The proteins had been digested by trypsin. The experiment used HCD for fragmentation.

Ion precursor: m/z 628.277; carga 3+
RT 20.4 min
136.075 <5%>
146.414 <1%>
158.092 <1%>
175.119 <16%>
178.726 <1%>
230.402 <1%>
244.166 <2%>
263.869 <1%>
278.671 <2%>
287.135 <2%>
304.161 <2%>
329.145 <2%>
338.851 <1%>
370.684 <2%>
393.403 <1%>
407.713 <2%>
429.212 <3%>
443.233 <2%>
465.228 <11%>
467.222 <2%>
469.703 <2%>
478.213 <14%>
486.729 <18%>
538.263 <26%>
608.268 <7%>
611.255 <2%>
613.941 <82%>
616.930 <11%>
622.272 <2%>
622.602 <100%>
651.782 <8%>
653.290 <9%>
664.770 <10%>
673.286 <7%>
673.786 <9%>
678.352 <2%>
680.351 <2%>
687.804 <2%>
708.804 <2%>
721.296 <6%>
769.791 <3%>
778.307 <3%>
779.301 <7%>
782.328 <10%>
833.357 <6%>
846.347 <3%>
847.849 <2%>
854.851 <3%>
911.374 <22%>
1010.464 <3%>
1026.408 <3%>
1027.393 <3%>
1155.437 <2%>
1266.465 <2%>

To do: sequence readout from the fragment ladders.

The precursor, m/z 628.277 with charge state 3+, has neutral mass 1881.809 Da.

For the y series, read from the C-terminus and start from water plus a proton (19.018):
y1 175.119: +156.101 = R
y2 304.161: +129.042 = E
y3 467.222: +163.061 = Y
y4 538.263: +71.041 = A
y5 653.290: +115.027 = D
y6 782.328: +129.038 = E
y7 911.374: +129.046 = E
y8 1026.408: +115.034 = D
y9 1155.437: +129.029 = E
Final y -> MH+: 727.38 = an unread stretch

What the steps support is (727.38 Da)EDEEDAYER; they leave the rest open.

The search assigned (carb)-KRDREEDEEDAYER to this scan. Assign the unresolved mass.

The gap of 727.38 is (carb)-KRDRE, calculated 727.373.
Peptide mass: 1881.809 Da (calculated).

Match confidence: 99%
Peak labels:
175.119: y1
304.161: y2
467.222: y3
538.263: y4
653.290: y5
782.328: y6
911.374: y7
1026.408: y8
1155.437: y9
778.307: y12^2
443.233: b3
429.212: b6^2
486.729: b7^2
673.286: b10^2
708.804: b11^2
854.851: b13^2
158.092: y1-NH3
287.135: y2-NH3
1266.465: y10-H2O
769.791: y12-NH3^2
847.849: y13-NH3^2
478.213: b7-NH3^2
664.770: b10-NH3^2
846.347: b13-NH3^2
622.272: parent-H2O^3
622.602: parent-NH3^3
136.075: immonium Y
673.786: b10^2 iso1